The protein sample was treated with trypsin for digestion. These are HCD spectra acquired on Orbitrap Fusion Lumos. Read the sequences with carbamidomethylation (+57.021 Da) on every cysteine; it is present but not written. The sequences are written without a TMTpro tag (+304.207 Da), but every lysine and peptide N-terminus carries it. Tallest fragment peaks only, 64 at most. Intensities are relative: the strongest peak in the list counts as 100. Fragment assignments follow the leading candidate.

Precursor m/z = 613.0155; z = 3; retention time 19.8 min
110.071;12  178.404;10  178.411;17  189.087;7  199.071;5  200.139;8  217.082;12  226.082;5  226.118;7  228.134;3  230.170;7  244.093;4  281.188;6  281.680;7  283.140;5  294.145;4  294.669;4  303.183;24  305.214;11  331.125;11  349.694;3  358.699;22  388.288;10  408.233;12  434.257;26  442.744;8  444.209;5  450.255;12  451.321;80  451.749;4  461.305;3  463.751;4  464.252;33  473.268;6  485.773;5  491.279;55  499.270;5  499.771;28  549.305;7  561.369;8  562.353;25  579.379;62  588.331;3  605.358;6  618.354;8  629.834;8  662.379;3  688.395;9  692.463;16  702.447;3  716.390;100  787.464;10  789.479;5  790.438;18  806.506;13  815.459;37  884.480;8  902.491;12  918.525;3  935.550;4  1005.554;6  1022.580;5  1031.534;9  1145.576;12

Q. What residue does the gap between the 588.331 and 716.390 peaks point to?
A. A difference of 128.059 is observed; it matches glutamine (Q), residue mass 128.059.

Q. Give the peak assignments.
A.
451.321 → y1
579.379 → y2
692.463 → y3
806.506 → y4
935.550 → y5
1022.580 → y6
434.257 → b1
491.279 → b2
588.331 → b3
716.390 → b4
815.459 → b5
902.491 → b6
1031.534 → b7
1145.576 → b8
561.369 → y2-18
562.353 → y2-17
281.680 → y2-17^2
789.479 → y4-17
918.525 → y5-17
1005.554 → y6-17
473.268 → b2-18
884.480 → b6-18
688.395 → a4
787.464 → a5
189.087 → internal SE-28
199.071 → internal SE-18
200.139 → internal QV-28
217.082 → internal SE
226.082 → internal EN-18
226.118 → internal PQ
228.134 → internal QV
244.093 → internal EN
283.140 → internal GPQ
331.125 → internal SEN
444.209 → internal QVSE
305.214 → cleaved tag

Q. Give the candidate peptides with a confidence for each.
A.
1. EGPQVSENLQK | 99%

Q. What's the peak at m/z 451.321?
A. m/z 451.321 is identified as y1, representing the last residue (K), charge 1+.